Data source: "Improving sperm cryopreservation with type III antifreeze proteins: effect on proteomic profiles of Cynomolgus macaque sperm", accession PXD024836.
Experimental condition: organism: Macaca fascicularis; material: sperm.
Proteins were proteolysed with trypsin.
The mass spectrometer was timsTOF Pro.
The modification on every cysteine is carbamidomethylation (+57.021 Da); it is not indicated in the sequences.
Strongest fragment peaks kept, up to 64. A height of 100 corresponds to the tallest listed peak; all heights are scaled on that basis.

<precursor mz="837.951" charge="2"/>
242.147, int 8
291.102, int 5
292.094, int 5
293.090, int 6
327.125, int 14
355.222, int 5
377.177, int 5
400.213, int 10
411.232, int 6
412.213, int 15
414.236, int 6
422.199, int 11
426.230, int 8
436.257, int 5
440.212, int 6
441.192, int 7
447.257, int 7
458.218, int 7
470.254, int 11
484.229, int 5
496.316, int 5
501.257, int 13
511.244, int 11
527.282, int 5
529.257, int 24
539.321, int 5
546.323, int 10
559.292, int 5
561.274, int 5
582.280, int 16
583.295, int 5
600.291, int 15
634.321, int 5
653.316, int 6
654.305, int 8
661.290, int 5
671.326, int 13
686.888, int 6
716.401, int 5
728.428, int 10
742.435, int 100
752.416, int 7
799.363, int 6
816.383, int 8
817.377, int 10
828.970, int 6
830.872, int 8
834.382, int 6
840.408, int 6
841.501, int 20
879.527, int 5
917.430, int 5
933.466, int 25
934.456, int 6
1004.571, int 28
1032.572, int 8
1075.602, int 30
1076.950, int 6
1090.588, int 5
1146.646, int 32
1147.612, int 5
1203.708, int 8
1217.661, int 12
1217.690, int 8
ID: EQSLAAAYVPVVVNSK
Certainty: firm, 99%
PTMs: none
Calculated monoisotopic mass: 1673.8988 Da
Bonds covered: 8 of 15
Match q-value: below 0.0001
Neutral mass: 1673.887 Da
Residues whose order the peaks leave open: E1-L4, P10-V11, V13-K16
Fragment assignments:
* 447.257 = y4
* 546.323 = y5
* 742.435 = y7
* 841.501 = y8
* 1004.571 = y9
* 1075.602 = y10
* 1146.646 = y11
* 1217.690 = y12
* 458.218 = b4
* 529.257 = b5
* 600.291 = b6
* 671.326 = b7
* 834.382 = b8
* 933.466 = b9
* 327.125 = b3-H2O
* 440.212 = b4-H2O
* 441.192 = b4-NH3
* 511.244 = b5-H2O
* 582.280 = b6-H2O
* 653.316 = b7-H2O
* 654.305 = b7-NH3
* 816.383 = b8-H2O
* 817.377 = b8-NH3
* 377.177 = int(AAAY)
* 400.213 = int(QSLA)